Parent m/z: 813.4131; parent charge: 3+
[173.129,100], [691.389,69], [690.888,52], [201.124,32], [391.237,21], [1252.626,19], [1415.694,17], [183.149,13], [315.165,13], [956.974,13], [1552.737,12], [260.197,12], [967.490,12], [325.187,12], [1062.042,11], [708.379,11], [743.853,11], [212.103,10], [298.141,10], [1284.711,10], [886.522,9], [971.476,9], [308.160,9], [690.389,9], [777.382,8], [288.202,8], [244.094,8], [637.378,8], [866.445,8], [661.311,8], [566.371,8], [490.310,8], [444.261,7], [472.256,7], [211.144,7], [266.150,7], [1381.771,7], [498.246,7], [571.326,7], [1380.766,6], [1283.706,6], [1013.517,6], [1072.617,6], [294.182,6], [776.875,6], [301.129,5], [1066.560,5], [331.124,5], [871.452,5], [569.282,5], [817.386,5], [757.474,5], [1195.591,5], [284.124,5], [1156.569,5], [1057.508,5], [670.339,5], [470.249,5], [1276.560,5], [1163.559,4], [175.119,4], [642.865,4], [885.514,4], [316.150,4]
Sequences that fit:
1. SINPLGGFVHYGEVTNDFVMLK via the M+1 peak [very likely]
Mods: none | Chemical formula: C112H169N27O32S | Calculated monoisotopic mass: 2436.2148 Da | Order taken from the database: S1-I2, G6-V9, N16-D17, L21-K22
Interpreted peaks: 260.197 is y2, 391.237 is y3, 490.310 is y4, 637.378 is y5, 866.445 is y7, 967.490 is y8, 1066.560 is y9, 1195.591 is y10, 1252.626 is y11, 1415.694 is y12, 1552.737 is y13, 776.875 is y13++, 956.974 is y17++, 1013.517 is y18++, 1062.042 is y19++, 201.124 is b2, 315.165 is b3, 298.141 is b3-NH3, 777.382 is b15-H2O++, 173.129 is a2, 183.149 is internal PL-CO, 211.144 is internal PL, 212.103 is internal NP, 301.129 is internal HY, 325.187 is internal INP, 331.124 is internal TND, 472.256 is internal PLGGF, 571.326 is internal PLGGFV

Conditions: Species: Homo sapiens. Sample conditions: material: colon mucosa biopsy; clinical group: rheumatoid arthritis, gastrointestinal healthy; method: label-free LC-MS/MS, Q Exactive Plus, positive DDA. Digestion enzyme: trypsin. The technique used to fragment the peptides was HCD.